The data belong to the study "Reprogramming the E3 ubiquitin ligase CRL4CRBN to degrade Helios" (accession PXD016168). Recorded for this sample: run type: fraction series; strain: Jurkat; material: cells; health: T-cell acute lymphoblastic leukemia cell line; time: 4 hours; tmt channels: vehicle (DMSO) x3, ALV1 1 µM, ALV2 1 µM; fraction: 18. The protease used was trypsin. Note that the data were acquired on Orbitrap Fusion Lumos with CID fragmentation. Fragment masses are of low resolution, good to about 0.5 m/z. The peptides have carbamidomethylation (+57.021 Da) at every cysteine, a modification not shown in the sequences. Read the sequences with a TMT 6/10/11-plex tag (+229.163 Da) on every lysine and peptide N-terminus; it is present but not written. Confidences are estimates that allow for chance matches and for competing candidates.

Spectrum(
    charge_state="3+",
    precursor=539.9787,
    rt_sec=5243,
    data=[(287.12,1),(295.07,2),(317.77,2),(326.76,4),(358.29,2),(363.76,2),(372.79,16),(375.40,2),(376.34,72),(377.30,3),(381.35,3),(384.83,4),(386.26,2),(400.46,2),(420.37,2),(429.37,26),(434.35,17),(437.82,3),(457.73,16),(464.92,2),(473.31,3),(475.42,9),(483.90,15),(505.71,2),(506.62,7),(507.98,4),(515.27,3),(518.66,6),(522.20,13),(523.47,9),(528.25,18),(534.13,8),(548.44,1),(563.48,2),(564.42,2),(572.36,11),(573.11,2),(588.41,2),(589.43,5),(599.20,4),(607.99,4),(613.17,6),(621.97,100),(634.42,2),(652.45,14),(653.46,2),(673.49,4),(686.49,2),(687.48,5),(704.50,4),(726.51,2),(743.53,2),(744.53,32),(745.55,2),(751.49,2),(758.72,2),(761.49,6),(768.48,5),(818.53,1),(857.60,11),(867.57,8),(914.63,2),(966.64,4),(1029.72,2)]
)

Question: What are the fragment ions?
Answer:
376.34  y_1
377.30  y_1 13C
381.35  y_5++
420.37  b_6-H2O++
429.37  a_2 or b_6++
437.82  y_6++
457.73  b_7++
473.31  y_7++
475.42  y_2
534.13  p-H2O+++
589.43  y_3
621.97  b_10++
673.49  b_4
687.48  y_4-NH3
704.50  y_4
743.53  y_5-H2O
744.53  b_5
745.55  b_5 13C
761.49  y_5
857.60  b_6

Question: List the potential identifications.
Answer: NLSEALGDNVK, 99%

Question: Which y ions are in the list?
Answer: y1, y2, y3, y4, y5, y6 and y7.

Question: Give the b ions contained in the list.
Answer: b4, b5, b6, b7 and b10.